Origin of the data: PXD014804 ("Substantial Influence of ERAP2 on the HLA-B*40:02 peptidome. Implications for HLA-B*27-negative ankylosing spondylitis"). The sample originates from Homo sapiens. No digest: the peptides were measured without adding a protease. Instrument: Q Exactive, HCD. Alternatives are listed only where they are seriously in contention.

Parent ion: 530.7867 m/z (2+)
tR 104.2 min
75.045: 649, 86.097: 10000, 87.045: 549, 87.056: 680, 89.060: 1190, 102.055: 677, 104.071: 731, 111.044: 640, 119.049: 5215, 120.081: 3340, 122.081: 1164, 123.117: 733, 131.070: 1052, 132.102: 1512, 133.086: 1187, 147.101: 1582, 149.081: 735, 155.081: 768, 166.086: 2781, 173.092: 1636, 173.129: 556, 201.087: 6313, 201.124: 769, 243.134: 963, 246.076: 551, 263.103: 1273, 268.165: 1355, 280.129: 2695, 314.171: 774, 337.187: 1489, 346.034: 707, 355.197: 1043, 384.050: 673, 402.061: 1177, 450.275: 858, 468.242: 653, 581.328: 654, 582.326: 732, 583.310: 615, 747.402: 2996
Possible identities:
1. AEIPGLSINF (prob. 99%)
Molecular formula: C49H77N11O15
Theoretical neutral mass: 1059.5601 Da
Precursor error: -1.1 ppm
Explained intensity: 64%
From protein: Peroxisomal multifunctional enzyme type 2 (HSD17B4, P51659)
Ion assignments: 166.086 y1, 280.129 y2, 747.402 y7, 201.087 b2, 314.171 b3, 468.242 b5, 581.328 b6, 263.103 y2-17, 173.092 a2, 155.081 int. PG, 173.129 int. LS-28, 201.124 int. LS, 243.134 int. EI, 268.165 int. IPG, 355.197 int. PGLS, 582.326 int. PGLSIN, 86.097 imm. L/I, 87.056 imm. N, 102.055 imm. E, 120.081 imm. F